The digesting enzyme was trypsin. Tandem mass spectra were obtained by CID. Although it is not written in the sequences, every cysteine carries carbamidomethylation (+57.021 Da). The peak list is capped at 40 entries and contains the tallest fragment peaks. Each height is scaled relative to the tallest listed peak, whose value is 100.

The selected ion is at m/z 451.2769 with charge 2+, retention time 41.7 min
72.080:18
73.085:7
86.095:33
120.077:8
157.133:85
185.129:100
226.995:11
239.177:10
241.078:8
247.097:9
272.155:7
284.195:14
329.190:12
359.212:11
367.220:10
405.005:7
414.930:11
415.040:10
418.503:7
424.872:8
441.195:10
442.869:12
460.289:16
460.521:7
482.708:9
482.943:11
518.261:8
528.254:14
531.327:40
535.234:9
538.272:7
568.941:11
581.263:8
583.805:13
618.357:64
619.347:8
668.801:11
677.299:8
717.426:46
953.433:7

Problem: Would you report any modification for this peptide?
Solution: The answer is no.

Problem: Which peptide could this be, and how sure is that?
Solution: AIVSAATLR
Conf.: 99%
Could also be: nothing close

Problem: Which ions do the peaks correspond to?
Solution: 460.289 [y(4)+]; 531.327 [y(5)+]; 618.357 [y(6)+]; 717.426 [y(7)+]; 185.129 [b(2)+]; 284.195 [b(3)+]; 157.133 [a(2)+]; 72.080 [imm V]; 86.095 [imm L/I]

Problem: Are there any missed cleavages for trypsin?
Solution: None present.

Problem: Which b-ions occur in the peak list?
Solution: b2 and b3.